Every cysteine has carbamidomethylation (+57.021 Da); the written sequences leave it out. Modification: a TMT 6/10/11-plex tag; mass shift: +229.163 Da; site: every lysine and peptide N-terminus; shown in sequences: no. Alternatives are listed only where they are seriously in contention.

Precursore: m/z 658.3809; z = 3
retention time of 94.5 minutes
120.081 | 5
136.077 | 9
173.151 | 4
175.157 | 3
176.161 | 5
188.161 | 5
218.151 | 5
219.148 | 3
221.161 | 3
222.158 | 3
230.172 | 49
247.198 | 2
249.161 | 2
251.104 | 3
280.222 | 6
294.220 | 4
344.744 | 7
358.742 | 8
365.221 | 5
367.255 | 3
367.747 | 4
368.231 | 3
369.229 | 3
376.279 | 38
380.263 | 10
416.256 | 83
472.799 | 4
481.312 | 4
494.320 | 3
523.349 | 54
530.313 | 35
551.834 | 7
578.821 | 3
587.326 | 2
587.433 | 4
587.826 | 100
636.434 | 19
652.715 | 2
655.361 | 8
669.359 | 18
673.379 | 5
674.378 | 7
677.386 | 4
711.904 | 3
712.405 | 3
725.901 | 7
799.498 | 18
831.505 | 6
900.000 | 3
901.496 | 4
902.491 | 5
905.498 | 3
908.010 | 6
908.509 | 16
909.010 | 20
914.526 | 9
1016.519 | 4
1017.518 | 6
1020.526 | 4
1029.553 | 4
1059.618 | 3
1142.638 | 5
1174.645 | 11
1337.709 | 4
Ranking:
#1 KEDLDDYLFK	near certain
Modified residues: only the fixed ones
Precursor mass error: +4.2 ppm
Explained intensity: 72%
Backbone bonds with an ion: 9 of 9
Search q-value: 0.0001
Fragment matches: [(120.081, "imm. F"), (136.077, "imm. Y"), (230.172, "tag ion"), (294.220, "b1(2+)"), (358.742, "b2(2+)"), (376.279, "y1"), (416.256, "b3(2+)"), (472.799, "b4(2+)"), (523.349, "y2"), (530.313, "b5(2+)"), (578.821, "b6-H2O(2+)"), (587.433, "b1"), (587.826, "b6(2+)"), (636.434, "y3"), (652.715, "parent-NH3(3+)"), (669.359, "b7(2+)"), (725.901, "b8(2+)"), (799.498, "y4"), (831.505, "b3"), (914.526, "y5"), (1029.553, "y6"), (1059.618, "b5"), (1142.638, "y7"), (1174.645, "b6"), (1337.709, "b7")]

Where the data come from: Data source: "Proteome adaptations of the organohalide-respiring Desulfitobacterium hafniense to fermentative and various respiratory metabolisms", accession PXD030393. Derived from Desulfitobacterium hafniense DCB-2. Experimental condition: strain: DCB-2; material: cells; extract: OFF-Gel peptide fraction; fraction: 01. The proteins underwent trypsin digestion. The spectra come from Orbitrap Fusion Lumos, and fragmentation was by HCD.